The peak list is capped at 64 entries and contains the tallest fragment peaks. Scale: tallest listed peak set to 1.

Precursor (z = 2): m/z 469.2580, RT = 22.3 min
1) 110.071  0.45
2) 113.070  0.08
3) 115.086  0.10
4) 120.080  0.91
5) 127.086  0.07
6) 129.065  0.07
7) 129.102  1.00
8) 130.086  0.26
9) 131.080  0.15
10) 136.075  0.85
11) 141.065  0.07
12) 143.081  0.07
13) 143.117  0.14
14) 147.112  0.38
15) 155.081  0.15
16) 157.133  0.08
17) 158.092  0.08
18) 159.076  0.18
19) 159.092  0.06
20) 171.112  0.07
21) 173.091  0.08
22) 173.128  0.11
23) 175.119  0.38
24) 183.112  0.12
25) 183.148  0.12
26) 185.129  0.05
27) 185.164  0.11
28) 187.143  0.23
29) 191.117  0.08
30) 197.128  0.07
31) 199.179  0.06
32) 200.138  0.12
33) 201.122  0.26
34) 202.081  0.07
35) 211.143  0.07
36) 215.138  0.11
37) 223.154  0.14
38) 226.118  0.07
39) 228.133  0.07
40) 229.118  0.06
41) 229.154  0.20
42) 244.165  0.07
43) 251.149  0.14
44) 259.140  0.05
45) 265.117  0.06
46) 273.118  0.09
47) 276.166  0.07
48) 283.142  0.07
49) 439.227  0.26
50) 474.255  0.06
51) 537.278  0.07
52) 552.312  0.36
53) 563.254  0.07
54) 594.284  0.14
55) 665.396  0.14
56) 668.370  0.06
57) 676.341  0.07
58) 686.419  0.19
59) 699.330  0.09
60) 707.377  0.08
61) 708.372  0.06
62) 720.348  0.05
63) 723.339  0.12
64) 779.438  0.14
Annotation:
y1 +R 175.119
y2 +T 276.166
y3 +Y 439.227
y4 +L 552.312
y5 +L 665.396
y6 +N 779.438
b2 +AS 159.076
b3 +N 273.118
y1-NH3 158.092
y2-NH3 259.140
b2-H2O 141.065
a2 131.080
immonium Y 136.075
Match: ASNLLYTR [secure]
Elemental formula: C41H68N12O13
Error: -1.5 ppm
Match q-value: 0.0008
Neutral mass: 936.501 Da
Stretches of unproven order: A1-S2

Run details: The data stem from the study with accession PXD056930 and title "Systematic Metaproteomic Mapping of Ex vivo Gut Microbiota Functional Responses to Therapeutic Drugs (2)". Recorded for this sample: organism: human gut metagenome; material: feces (ex vivo cultured gut microbiota). Digestion enzyme: trypsin. Fragmentation by HCD; spectra measured on Orbitrap Exploris 480.